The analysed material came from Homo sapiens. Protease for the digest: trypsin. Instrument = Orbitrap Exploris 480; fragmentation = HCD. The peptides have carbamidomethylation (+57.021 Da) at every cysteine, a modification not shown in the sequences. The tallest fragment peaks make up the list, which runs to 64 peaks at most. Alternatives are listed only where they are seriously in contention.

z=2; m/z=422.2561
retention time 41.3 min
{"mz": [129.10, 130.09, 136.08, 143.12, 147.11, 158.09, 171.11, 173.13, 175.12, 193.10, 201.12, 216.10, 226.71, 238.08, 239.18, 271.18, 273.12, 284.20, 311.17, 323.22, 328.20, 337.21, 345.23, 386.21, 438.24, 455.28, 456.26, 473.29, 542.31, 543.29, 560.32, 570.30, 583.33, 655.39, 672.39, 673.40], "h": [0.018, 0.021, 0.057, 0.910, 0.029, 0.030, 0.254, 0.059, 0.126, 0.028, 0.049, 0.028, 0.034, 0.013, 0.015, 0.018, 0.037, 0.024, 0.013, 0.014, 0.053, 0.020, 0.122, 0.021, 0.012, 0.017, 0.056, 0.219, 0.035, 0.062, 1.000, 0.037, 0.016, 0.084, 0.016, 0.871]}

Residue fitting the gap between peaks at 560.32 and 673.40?
Observed 113.08, residue mass 113.08, matched to leucine or isoleucine (L/I).

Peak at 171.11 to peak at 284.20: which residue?
Gap: 113.09 | Match: leucine or isoleucine (L/I) | Residue mass: 113.08

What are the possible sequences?
GILSQGLR (0.99)

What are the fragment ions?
[(560.32, "y5"), (143.12, "a2"), (673.40, "y6"), (171.11, "b2"), (473.29, "y4"), (175.12, "y1"), (345.23, "y3"), (655.39, "y6-H2O"), (543.29, "y5-NH3"), (173.13, "int. LS-CO"), (456.26, "y4-NH3"), (328.20, "y3-NH3"), (201.12, "int. LS"), (273.12, "int. SQG"), (542.31, "y5-H2O"), (158.09, "y1-NH3"), (216.10, "int. SQ"), (284.20, "b3"), (386.21, "int. LSQG"), (337.21, "y6²⁺"), (271.18, "y2-NH3"), (455.28, "y4-H2O")]

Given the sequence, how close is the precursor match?
Calculated m/z: 422.2560; error: +0.3 ppm.

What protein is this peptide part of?
Poly [ADP-ribose] polymerase 1 (PARP1, P09874), residues 871 to 878.